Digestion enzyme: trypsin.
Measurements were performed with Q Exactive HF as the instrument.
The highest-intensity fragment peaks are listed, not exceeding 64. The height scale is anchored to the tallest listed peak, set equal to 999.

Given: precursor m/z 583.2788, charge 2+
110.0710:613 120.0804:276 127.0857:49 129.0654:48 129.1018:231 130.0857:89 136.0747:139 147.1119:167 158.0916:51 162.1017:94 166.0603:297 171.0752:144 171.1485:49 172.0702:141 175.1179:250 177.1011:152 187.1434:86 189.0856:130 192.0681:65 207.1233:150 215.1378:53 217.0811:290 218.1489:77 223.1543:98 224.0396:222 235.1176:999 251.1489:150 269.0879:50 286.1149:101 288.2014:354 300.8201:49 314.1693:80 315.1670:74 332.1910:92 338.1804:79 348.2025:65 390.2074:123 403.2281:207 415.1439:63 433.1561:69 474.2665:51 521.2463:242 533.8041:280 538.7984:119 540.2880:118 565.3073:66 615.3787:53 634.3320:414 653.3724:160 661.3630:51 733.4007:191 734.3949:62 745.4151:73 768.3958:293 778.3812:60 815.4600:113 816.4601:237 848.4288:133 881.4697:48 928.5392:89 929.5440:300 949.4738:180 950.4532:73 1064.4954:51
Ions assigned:
y1+	175.12
y3+	390.21
y4+	521.25
y5+	634.33
y6+	733.40
y7+	848.43
y8+	949.47
y9+	1064.50
b2+	217.08
b4+	433.16
y1-NH3+	158.09
b4-H2O+	415.14
a2+	189.09
Putative peptide: TDTDVLMSQR (99%)
Chemical formula: C46H80N14O19S | Monoisotopic mass: 1164.5445 Da | Precursor error: -1.2 ppm | Order not fixed by the main ion series: S8-Q9
Probably mixed in: PHLAELVANAK/2 at m/z 581.83, with y1+ 147.11, y2+ 218.15, b2+ 235.12, y3+ 332.19, b3+ 348.20, y4+ 403.23, y6+ 615.38, b6+ 661.36, y8+ 815.46, y9+ 928.54